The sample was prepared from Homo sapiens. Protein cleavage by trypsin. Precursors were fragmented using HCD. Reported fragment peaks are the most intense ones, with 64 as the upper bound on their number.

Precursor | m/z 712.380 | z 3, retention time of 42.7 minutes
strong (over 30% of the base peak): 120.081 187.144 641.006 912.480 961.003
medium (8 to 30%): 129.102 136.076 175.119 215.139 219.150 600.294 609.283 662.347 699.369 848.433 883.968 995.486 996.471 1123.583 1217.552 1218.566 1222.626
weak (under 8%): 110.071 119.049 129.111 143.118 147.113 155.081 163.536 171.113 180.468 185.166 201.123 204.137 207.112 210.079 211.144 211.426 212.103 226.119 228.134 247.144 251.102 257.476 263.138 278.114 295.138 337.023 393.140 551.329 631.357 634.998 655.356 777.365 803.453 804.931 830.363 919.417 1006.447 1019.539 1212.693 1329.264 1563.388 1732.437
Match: TLPGASSSLVVKFADTEKER
How sure: secure
Mods: none
Formula: C93H155N25O32
Intensity explained: 57%
Bond coverage: 10 of 19
Protein match: CUGBP Elav-like family member 3 (CELF3, Q5SZQ8)
Protein positions: 160-179
Taxon: Homo sapiens
Neutral mass: 2134.118 Da
Residues whose order the peaks leave open: T1-L2, A5-S6, S7-V10, F13-A14, T16-E19
Assigned peaks: 120.081 -> imm(F), 155.081 -> internal PG, 175.119 -> y1, 187.144 -> a2, 201.123 -> internal SL, 211.144 -> internal LP, 215.139 -> b2, 226.119 -> internal PGA, 641.006 -> y18 3+, 662.347 -> y5, 777.365 -> y6, 804.931 -> y14 2+, 883.968 -> y16 2+, 912.480 -> y17 2+, 961.003 -> y18 2+, 995.486 -> y8, 1123.583 -> y9, 1222.626 -> y10